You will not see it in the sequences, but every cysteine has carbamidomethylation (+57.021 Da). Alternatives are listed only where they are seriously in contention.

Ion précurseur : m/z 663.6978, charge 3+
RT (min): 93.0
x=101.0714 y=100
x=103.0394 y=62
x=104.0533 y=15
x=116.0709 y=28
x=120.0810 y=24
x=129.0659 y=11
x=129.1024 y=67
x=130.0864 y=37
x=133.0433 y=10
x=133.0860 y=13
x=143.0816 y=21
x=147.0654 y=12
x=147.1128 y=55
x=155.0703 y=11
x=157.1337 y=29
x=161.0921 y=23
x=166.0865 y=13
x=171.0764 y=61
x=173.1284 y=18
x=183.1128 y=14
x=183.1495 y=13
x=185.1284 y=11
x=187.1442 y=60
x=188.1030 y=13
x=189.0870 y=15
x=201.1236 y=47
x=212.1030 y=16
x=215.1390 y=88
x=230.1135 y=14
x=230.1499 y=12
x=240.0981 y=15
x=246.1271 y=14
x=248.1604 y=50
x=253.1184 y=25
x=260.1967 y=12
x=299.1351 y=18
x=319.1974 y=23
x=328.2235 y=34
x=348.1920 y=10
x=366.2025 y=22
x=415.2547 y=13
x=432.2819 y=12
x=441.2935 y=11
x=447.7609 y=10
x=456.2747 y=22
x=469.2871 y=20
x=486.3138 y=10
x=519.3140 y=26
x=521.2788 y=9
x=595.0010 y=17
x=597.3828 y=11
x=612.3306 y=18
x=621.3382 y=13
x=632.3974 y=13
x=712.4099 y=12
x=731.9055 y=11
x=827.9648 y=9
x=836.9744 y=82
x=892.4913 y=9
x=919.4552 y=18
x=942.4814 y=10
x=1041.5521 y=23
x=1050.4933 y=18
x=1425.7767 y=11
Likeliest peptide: STQPLNTRCLSVISLATK
Posterior probability: 0.99
Intensity explained: 44%
Backbone bonds with an ion: 9 of 17
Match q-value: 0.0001
Protein match: Wings apart-like protein homolog (Wapl, Q65Z40)
Order not shown by the fragments: S1-T2, P4-L5, N6-V12
Fragment assignments: 101.0714 is Imm-Q, 836.9744 is y15 2+, 129.1024 is y1-H2O, 171.0764 is b2-H2O, 147.1128 is y1, 248.1604 is y2, 130.0864 is y1-NH3, 116.0709 is y2-NH3 2+, 519.3140 is y5, 319.1974 is y3, 161.0921 is a2, 299.1351 is b3-H2O, 189.0870 is b2, 415.2547 is y4-NH3, 632.3974 is y6, 230.1499 is y2-H2O, 432.2819 is y4, 731.9055 is y13 2+, 133.0433 is Imm-C(cam), 892.4913 is y16-NH3 2+, 827.9648 is y15-H2O 2+
Further peaks fit a co-eluting peptide: VRNVKDQVMCIEQEIK, charge 3, m/z 663.68; its peaks: 260.1967 is y2, 469.2871 is b4, 597.3828 is b5, 712.4099 is b6, 919.4552 is y7, 1050.4933 is y8

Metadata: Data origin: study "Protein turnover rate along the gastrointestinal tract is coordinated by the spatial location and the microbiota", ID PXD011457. Organism: Mus musculus. Sample details: fraction: SAX fraction pH 11. enzyme=trypsin. Fragmentation: HCD.